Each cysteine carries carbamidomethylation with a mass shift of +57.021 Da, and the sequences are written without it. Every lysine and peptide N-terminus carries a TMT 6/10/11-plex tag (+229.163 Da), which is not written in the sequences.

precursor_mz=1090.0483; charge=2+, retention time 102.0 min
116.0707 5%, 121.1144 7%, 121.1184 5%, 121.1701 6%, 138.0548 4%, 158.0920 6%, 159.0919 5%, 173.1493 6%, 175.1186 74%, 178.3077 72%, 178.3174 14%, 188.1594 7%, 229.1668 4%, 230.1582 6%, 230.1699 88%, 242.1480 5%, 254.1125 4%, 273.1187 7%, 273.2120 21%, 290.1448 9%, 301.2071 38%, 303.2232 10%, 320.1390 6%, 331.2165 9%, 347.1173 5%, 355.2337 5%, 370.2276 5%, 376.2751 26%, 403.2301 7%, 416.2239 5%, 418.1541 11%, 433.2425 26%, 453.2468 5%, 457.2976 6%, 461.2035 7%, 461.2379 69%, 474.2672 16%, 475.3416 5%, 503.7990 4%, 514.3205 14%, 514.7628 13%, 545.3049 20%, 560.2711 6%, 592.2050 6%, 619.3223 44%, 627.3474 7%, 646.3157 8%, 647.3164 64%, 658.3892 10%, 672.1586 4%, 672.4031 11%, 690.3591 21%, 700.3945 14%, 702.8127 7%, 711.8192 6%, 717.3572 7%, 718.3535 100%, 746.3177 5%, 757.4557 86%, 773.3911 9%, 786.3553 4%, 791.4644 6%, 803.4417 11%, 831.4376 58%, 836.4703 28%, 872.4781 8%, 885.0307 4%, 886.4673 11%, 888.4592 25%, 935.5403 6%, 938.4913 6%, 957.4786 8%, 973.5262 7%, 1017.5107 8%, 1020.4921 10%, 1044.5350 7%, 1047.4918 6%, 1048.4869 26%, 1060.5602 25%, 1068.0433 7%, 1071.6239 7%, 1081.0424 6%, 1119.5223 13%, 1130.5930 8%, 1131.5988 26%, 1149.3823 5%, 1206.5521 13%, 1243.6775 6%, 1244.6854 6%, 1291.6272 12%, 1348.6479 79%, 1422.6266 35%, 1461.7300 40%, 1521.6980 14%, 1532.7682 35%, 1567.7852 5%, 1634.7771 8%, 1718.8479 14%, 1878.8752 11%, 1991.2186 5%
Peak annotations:
175.1186: y1 +R
290.1448: y2 +D
403.2301: y3 +I
474.2672: y4 +A
545.3049: y5 +A
658.3892: y6 +I
757.4557: y7 +V
872.4781: y8 +D
973.5262: y9 +T
1060.5602: y10 +S
1131.5988: y11 +A
1291.6272: y12 +C
646.3157: y12(2+)
1348.6479: y13 +G
1461.7300: y14 +L
1532.7682: y15 +A
1718.8479: y16 +W
1878.8752: y17 +C
301.2071: b1 +A
461.2379: b2 +C
647.3164: b3 +W
718.3535: b4 +A
831.4376: b5 +L
888.4592: b6 +G
1048.4869: b7 +C
1119.5223: b8 +A
1206.5521: b9 +S
1422.6266: b11 +TD
1521.6980: b12 +V
1634.7771: b13 +I
158.0920: y1-NH3
273.1187: y2-NH3
273.2120: a1
433.2425: a2
619.3223: a3
690.3591: a4
803.4417: a5
1020.4921: a7
1081.0424: precursor-H2O(2+)
242.1480: ALG internal
347.1173: CW internal
355.2337: VIAA internal
418.1541: CWA internal
159.0919: Imm-W
230.1699: intact tag
Call: ACWALGCASTDVIAAIDR (confidence 99%)
Modified residues: only the fixed ones; Chemical formula: C90[13C]4H152N25[15N]O29S2; Calculated monoisotopic mass: 2178.0764 Da; Mass error: +2.6 ppm; Matched intensity: 72%; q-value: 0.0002; Observed mass: 2178.082 Da; Order not shown by the fragments: none

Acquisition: Organism: Arabidopsis thaliana. The sample: strain: Col-4; material: seedlings; genotype: wild type; medium: half-strength Murashige and Skoog, 1% sucrose, agar; fraction: 5. Digest: trypsin. For these measurements the instrument was Orbitrap Fusion Lumos and fragmentation was done by HCD.